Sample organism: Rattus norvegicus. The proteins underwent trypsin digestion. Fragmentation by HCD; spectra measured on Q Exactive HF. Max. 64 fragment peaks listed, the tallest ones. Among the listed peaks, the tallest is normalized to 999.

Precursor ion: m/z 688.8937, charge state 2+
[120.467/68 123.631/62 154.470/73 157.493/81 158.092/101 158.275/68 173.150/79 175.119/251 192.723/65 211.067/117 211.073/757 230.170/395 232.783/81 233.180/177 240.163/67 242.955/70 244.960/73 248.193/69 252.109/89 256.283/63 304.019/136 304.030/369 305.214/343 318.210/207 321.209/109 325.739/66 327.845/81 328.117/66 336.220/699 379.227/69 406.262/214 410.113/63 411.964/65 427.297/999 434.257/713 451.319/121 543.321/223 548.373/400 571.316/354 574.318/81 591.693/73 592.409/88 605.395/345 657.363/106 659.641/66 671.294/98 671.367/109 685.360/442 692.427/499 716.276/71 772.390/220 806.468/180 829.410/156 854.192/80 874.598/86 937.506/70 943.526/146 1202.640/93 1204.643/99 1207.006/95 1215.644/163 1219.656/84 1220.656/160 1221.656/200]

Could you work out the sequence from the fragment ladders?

The uncharged mass of the precursor at m/z 688.8937 (2+) is 1375.773 Da.

y-ion series, C-terminus onward, starting at 19.018 (water plus a proton):
y1 451.319: +432.301 = K(+304.21)
y2 548.373: +97.054 = P
y3 605.395: +57.022 = G
y4 692.427: +87.032 = S
y5 806.468: +114.041 = N
y6 943.526: +137.058 = H
From the end of the y ladder to the whole peptide (MH+): 433.25 = E with the terminal +304.21

b series, N-terminal end first, starting from the mass of a proton (1.007):
b1 434.257: +433.250 = E with the terminal +304.21
b2 571.316: +137.059 = H
b3 685.360: +114.044 = N
b4 772.390: +87.030 = S
b5 829.410: +57.020 = G
Going from the last b ion to the whole peptide (MH+ minus water): 529.36 = possibly K(+304.21) + P

The matched peptide reads (tmtpro)-EHNSGPK(tmtpro) and has a calculated mass of 1375.771 Da.

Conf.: 0.99
Annotated peaks:
cleaved tag 305.214
a1 406.262
b1 434.257
y1 451.319
a2 543.321
y2 548.373
b2 571.316
y3 605.395
a3 657.363
b3 685.360
y4 692.427
b4 772.390
y5 806.468
b5 829.410
y6 943.526